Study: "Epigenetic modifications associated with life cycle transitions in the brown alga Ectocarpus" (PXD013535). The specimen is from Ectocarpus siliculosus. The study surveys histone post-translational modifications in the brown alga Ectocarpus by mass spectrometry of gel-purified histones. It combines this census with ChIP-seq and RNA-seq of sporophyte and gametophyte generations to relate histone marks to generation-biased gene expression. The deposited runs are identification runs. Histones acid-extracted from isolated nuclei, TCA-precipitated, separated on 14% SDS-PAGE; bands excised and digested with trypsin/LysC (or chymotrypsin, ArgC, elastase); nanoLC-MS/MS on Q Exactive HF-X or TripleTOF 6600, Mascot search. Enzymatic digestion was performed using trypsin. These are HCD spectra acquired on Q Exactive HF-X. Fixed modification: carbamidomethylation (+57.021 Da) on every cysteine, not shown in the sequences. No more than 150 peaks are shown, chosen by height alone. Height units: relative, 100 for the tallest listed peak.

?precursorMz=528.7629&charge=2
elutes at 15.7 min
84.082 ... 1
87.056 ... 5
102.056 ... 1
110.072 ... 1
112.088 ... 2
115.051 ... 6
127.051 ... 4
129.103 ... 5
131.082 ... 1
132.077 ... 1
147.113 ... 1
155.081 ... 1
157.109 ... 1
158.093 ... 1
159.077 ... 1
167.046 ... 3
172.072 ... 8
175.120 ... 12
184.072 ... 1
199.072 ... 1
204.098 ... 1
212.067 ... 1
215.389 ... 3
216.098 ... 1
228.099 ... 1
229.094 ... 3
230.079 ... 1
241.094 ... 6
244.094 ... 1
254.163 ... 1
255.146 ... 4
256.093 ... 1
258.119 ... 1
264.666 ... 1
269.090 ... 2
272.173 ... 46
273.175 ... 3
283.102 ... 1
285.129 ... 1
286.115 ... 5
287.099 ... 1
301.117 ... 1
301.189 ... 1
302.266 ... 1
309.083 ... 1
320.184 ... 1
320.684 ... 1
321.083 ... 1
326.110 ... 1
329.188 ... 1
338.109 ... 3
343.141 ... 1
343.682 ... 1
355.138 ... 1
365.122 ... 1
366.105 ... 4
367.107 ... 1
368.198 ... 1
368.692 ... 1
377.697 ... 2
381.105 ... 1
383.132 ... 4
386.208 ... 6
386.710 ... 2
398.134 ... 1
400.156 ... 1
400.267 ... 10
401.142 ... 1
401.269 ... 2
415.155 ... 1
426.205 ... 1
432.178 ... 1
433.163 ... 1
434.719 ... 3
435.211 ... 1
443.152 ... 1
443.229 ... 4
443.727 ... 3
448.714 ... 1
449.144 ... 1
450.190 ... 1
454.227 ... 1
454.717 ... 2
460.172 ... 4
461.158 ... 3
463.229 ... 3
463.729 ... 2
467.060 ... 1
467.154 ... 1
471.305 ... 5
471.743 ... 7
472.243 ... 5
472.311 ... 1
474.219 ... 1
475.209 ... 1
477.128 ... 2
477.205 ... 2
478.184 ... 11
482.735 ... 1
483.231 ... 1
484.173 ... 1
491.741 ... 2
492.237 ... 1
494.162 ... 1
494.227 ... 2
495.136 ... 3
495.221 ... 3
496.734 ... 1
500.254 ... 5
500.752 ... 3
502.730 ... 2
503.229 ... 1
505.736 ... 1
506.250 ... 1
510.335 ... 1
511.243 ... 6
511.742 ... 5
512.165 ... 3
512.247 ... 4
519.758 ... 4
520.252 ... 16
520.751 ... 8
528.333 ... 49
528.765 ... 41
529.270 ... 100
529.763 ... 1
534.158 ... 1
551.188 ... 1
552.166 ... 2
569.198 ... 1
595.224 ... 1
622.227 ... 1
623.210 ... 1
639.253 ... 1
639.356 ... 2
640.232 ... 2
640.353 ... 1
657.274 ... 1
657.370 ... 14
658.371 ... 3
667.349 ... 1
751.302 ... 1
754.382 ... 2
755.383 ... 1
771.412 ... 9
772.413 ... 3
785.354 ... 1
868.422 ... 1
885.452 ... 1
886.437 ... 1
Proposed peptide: GGGNNEGAKPR (very high, 99%)
Formula: C41H69N17O16
Mass error: +0.4 ppm
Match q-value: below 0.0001
Protein's organism: Ectocarpus siliculosus
Precursor neutral mass: 1055.511 Da
Order taken from the database: none
Explained peaks:
175.120  y1 +R
272.173  y2 +P
400.267  y3 +K
471.305  y4 +A
264.666  y5^2 +G
657.370  y6 +E
329.188  y6^2
771.412  y7 +N
386.208  y7^2
885.452  y8 +N
443.229  y8^2
471.743  y9^2 +G
500.254  y10^2 +G
115.051  b2 +GG
172.072  b3 +G
286.115  b4 +N
400.156  b5 +N
785.354  b9
157.109  y1-18
158.093  y1-17
254.163  y2-18
255.146  y2-17
639.356  y6-18
320.184  y6-18^2
754.382  y7-17
377.697  y7-17^2
868.422  y8-17
434.719  y8-17^2
463.229  y9-17^2
491.741  y10-17^2
269.090  b4-17
383.132  b5-17
569.198  b7-17
639.253  b8-18
640.232  b8-17
87.056  a2
258.119  a4
519.758  parent-18^2
520.252  parent-17^2
528.765  parent^2
216.098  internal NE-28
229.094  internal NN
244.094  internal NE
283.102  internal NEG-18
301.117  internal NEG
415.155  internal GNNE
84.082  immonium K-17
102.056  immonium E
112.088  immonium R-17
273.175  y2 M+1
320.684  y6-18^2 M+1
386.710  y7^2 M+1
401.269  y3 M+1
443.727  y8^2 M+1
463.729  y9-17^2 M+1
472.243  y9^2 M+1
472.311  y4 M+1
500.752  y10^2 M+1
520.751  parent-17^2 M+1
658.371  y6 M+1
755.383  y7-17 M+1
772.413  y7 M+1